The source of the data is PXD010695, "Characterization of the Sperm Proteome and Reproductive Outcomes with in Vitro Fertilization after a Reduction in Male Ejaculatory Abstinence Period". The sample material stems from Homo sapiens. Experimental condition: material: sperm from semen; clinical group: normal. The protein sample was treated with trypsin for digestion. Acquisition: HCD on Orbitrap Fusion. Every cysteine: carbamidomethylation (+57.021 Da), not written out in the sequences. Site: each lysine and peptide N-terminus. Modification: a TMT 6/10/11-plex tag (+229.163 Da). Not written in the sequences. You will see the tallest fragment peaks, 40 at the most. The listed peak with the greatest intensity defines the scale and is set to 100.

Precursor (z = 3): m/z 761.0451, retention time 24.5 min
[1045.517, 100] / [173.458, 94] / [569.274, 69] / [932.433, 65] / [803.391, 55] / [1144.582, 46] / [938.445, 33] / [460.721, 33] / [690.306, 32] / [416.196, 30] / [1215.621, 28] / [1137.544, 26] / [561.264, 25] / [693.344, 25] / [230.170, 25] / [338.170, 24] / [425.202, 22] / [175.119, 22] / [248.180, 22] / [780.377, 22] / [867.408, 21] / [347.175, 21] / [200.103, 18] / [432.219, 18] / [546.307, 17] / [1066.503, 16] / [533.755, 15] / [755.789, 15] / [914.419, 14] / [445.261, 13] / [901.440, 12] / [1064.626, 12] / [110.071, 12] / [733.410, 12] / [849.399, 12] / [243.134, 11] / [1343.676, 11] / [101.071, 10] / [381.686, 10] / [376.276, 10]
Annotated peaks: [(175.119, "y1"), (432.219, "y3"), (561.264, "y4"), (690.306, "y5"), (803.391, "y6"), (932.433, "y7"), (1045.517, "y8"), (1144.582, "y9"), (1215.621, "y10"), (1343.676, "y11"), (445.261, "b2"), (546.307, "b3"), (693.344, "b4"), (780.377, "b5"), (867.408, "b6"), (938.445, "b7"), (1066.503, "b8"), (1137.544, "b9"), (914.419, "y7-18"), (849.399, "b6-18"), (200.103, "AQ internal"), (243.134, "LE internal"), (101.071, "immonium Q"), (230.170, "intact tag")]
Suggested sequence: SQTM(ox)SSAQAVLELEEQER [99%]
PTMs: oxidation on M4 | Monoisotopic mass: 2280.1106 Da | Precursor error: +1.2 ppm | Intensity explained: 62% | Backbone bonds with an ion: 15 of 17 | Protein: RIB43A-like with coiled-coils protein 1 (RIBC1, Q8N443) | Location: 312-329 | Organism: Homo sapiens | Neutral mass: 2280.113 Da | Order not shown by the fragments: S1-Q2, Q16-E17